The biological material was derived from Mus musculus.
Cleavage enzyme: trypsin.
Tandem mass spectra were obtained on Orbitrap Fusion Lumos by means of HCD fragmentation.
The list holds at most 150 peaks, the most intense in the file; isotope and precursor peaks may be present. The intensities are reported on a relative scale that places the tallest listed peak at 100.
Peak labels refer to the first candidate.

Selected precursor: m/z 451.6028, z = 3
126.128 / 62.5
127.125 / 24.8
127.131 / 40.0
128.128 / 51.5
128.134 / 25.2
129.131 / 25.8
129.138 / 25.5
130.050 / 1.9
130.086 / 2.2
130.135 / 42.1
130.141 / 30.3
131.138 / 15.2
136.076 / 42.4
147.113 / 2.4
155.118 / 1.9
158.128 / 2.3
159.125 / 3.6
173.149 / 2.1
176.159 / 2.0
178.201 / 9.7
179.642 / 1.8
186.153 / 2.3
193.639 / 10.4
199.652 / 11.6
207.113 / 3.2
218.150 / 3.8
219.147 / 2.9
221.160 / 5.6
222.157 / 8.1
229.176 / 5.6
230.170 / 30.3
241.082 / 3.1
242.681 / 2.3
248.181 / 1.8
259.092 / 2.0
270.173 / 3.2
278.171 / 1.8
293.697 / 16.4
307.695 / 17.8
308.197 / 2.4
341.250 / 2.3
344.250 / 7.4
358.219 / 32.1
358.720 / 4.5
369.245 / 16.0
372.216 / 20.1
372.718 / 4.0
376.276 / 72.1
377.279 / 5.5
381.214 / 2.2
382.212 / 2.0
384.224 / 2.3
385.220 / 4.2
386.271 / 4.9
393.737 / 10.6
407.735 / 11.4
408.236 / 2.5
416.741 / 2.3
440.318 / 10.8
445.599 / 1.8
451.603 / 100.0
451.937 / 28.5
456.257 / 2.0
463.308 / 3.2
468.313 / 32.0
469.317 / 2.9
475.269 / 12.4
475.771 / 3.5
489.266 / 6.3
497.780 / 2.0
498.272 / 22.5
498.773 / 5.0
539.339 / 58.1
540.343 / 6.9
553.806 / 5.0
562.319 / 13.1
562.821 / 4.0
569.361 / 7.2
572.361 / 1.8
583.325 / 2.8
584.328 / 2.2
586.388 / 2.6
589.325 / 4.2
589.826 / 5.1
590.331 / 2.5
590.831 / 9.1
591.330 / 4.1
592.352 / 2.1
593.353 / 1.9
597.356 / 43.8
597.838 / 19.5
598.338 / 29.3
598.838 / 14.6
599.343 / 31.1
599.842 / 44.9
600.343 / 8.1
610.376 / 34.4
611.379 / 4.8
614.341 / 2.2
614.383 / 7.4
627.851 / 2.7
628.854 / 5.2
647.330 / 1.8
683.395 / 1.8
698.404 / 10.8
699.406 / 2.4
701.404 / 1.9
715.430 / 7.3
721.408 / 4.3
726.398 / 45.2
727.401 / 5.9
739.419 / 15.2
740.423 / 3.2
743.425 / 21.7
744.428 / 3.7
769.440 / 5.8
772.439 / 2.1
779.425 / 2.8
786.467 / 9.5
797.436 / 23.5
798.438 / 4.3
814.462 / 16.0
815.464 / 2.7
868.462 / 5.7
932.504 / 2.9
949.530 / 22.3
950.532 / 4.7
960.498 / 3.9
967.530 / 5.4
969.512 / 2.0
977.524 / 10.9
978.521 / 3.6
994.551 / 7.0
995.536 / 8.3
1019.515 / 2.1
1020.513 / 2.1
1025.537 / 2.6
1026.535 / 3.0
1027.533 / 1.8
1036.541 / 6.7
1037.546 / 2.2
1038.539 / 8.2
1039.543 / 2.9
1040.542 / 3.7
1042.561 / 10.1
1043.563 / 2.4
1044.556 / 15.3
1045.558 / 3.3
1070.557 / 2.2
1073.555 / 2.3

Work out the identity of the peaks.
376.276 (y1+) | 539.339 (y2+) | 270.173 (y2++) | 610.376 (y3+) | 739.419 (y4+) | 868.462 (y5+) | 967.530 (y6+) | 386.271 (b1+) | 193.639 (b1++) | 614.383 (b3+) | 307.695 (b3++) | 743.425 (b4+) | 372.216 (b4++) | 814.462 (b5+) | 407.735 (b5++) | 977.524 (b6+) | 489.266 (b6++) | 721.408 (y4-H2O+) | 468.313 (b2-NH3+) | 597.356 (b3-NH3+) | 726.398 (b4-NH3+) | 797.436 (b5-NH3+) | 960.498 (b6-NH3+) | 586.388 (a3+) | 715.430 (a4+) | 786.467 (a5+) | 949.530 (a6+) | 445.599 (prec-H2O+++) | 451.603 (prec+++) | 241.082 (int. EE-H2O) | 259.092 (int. EE) | 136.076 (imm Y) | 230.170 (cleaved tag) | 126.128 (reporter ion) | 127.125 (reporter ion) | 127.131 (reporter ion) | 128.128 (reporter ion) | 128.134 (reporter ion) | 129.131 (reporter ion) | 129.138 (reporter ion) | 130.135 (reporter ion) | 130.141 (reporter ion) | 131.138 (reporter ion) | 308.197 (b3++ 13C) | 372.718 (b4++ 13C) | 377.279 (y1+ 13C) | 408.236 (b5++ 13C) | 451.937 (prec+++ 13C) | 469.317 (b2-NH3+ 13C) | 540.343 (y2+ 13C) | 611.379 (y3+ 13C) | 727.401 (b4-NH3+ 13C) | 740.423 (y4+ 13C) | 744.428 (b4+ 13C) | 798.438 (b5-NH3+ 13C) | 815.464 (b5+ 13C) | 950.532 (a6+ 13C) | 978.521 (b6+ 13C)

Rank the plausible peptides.
[TMT6plex]-RVEEAYK[TMT6plex]
Certainty: very strong

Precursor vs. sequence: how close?
Using the theoretical m/z of 451.6028, one obtains an error of 0.0 ppm.

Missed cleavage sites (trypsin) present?
missed=1; after R1.

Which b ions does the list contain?
b1, b3, b4, b5 and b6.